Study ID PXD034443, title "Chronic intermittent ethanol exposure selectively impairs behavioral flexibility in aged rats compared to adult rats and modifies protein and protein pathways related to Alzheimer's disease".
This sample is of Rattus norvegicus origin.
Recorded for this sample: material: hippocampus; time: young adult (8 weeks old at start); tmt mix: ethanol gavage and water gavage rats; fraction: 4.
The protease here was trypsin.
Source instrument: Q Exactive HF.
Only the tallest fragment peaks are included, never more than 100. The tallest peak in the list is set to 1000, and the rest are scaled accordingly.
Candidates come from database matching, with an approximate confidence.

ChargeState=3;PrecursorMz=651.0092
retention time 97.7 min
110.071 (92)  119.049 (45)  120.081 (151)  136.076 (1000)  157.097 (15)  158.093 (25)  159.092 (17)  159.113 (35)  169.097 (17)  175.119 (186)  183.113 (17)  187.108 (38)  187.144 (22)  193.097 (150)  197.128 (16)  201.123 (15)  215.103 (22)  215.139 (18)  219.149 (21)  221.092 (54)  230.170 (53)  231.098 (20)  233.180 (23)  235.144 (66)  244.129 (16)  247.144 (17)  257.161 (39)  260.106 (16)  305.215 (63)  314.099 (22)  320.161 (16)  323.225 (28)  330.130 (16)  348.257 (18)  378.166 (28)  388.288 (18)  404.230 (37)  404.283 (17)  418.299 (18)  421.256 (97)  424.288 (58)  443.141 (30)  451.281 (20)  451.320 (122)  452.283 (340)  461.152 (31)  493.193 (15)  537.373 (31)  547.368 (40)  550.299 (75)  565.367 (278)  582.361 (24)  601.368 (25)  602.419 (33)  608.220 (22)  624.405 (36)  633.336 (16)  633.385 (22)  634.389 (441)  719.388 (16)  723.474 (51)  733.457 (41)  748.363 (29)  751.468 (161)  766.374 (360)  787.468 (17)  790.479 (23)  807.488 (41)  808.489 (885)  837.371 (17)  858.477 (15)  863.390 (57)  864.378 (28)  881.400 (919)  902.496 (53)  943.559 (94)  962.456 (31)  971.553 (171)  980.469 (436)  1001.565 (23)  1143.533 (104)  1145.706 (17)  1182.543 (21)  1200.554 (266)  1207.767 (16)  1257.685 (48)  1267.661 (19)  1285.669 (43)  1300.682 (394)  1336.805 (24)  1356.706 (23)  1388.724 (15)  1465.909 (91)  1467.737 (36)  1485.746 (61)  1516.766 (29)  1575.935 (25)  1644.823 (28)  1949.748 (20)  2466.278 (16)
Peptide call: [TMTpro]-FISVGYVDDTEFVR [99%]
Molecular formula: C84[13C]7H136N18[15N]2O27 | Theoretical neutral mass: 1950.0059 Da | Precursor error: -0.1 ppm | Matched intensity: 83% | Neutral mass: 1950.006 Da
Peak labels:
immonium F: 120.081
immonium Y: 136.076
internal VG: 157.097
y1-NH3: 158.093
internal SV-CO: 159.113
internal SV-H2O: 169.097
y1: 175.119
internal IS-H2O: 183.113
internal SV: 187.108
internal GY-CO: 193.097
internal IS: 201.123
internal VD: 215.103
internal FV-CO: 219.149
internal GY: 221.092
internal TE: 231.098
internal SVG: 244.129
internal FV: 247.144
y2-NH3: 257.161
intact tag: 305.215
internal VGY: 320.161
internal VDD: 330.130
internal YVD: 378.166
y3-NH3: 404.230
y3: 421.256
a1: 424.288
b1: 452.283
internal DDTE: 461.152
internal YVDD: 493.193
a2: 537.373
y4: 550.299
b2: 565.367
a3: 624.405
y5-H2O: 633.336
b3-H2O: 634.389
a4: 723.474
b4-H2O: 733.457
y6-H2O: 748.363
b4: 751.468
y6: 766.374
b5-H2O: 790.479
b5: 808.489
y7-H2O: 863.390
y7-NH3: 864.378
y7: 881.400
a6: 943.559
y8-H2O: 962.456
b6: 971.553
y8: 980.469
y9: 1143.533
y10-H2O: 1182.543
y10: 1200.554
b9: 1300.682